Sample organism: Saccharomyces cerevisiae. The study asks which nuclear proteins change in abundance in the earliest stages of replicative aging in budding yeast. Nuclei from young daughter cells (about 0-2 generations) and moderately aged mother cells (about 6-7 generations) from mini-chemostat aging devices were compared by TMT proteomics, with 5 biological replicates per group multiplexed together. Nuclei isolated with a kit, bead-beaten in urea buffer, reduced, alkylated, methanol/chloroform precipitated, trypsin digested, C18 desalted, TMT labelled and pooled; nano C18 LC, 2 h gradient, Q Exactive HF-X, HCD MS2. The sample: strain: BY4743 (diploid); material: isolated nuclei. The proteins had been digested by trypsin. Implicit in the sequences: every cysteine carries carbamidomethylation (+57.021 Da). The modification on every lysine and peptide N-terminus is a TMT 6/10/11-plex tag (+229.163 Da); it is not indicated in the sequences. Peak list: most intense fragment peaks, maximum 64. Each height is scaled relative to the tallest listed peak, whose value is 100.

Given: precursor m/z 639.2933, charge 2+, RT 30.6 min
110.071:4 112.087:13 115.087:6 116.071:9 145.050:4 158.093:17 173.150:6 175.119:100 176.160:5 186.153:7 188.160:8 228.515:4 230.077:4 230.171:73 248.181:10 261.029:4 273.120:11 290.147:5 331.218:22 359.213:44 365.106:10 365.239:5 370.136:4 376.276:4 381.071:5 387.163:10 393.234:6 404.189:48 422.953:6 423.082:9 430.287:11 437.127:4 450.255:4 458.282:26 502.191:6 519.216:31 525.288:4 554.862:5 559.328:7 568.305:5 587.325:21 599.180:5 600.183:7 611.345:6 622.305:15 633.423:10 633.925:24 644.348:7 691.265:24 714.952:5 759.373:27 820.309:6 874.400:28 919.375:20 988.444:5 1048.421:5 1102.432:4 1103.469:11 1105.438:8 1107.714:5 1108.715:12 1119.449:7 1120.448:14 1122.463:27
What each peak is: 175.119 y1 | 290.147 y2 | 404.189 y3 | 519.216 y4 | 691.265 y6 | 820.309 y7 | 919.375 y8 | 359.213 b1 | 458.282 b2 | 587.325 b3 | 644.348 b4 | 759.373 b5 | 874.400 b6 | 988.444 b7 | 1103.469 b8 | 158.093 y1-17 | 273.120 y2-17 | 387.163 y3-17 | 502.191 y4-17 | 331.218 a1 | 430.287 a2 | 559.328 a3 | 230.077 internal DN | 112.087 Imm-R-17 | 230.171 tag ion
Proposed sequence: EVEGDDNDR, 99%
Mods: only the fixed ones
Formula: C47[13C]4H81N14[15N]O23
Monoisotopic mass: 1276.5734 Da
Precursor error: -1.1 ppm
Backbone bonds with an ion: 8 of 8
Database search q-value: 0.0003
Neutral mass: 1276.572 Da
Order taken from the database: none